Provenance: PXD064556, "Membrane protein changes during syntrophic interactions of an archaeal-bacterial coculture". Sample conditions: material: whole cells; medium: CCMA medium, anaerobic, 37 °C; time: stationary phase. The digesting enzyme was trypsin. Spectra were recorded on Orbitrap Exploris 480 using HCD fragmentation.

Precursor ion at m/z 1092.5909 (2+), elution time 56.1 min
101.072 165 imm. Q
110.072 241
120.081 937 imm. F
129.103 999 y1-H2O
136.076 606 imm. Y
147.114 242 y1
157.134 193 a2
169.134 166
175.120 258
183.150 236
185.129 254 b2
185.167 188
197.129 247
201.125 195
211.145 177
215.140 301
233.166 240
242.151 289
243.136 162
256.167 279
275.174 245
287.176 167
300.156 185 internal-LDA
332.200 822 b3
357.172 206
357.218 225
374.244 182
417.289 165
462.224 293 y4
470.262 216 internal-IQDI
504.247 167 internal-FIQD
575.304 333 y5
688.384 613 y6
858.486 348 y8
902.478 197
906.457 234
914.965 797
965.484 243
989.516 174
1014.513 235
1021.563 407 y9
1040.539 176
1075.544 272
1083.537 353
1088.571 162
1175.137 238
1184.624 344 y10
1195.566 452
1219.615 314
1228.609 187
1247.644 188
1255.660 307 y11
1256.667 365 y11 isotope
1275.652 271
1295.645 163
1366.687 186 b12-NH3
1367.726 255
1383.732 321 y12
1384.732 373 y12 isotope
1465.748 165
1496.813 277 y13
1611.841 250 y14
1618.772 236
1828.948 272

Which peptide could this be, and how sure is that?
LAFIQDIQAYYGILLDAEK - 99%